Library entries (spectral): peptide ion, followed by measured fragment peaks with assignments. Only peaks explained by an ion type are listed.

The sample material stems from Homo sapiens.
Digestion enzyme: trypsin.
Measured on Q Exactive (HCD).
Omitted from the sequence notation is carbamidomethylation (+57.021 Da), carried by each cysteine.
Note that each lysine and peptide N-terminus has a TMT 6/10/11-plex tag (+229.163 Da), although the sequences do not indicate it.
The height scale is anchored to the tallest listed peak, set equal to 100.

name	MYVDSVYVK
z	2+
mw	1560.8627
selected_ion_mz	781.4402
#mass;RA;annotation
136.076;10;imm Y
230.170;100;tag ion
333.215;14;a1
361.210;23;b1
376.275;30;y1
475.343;12;y2
496.279;5;a2
524.273;17;b2
595.346;3;a3
623.340;5;b3
638.407;14;y3
738.368;16;b4
824.506;9;y5
825.399;10;b5
924.470;6;b6
939.534;4;y6
1087.531;4;b7
1201.659;3;y8
//
P(correct): 99%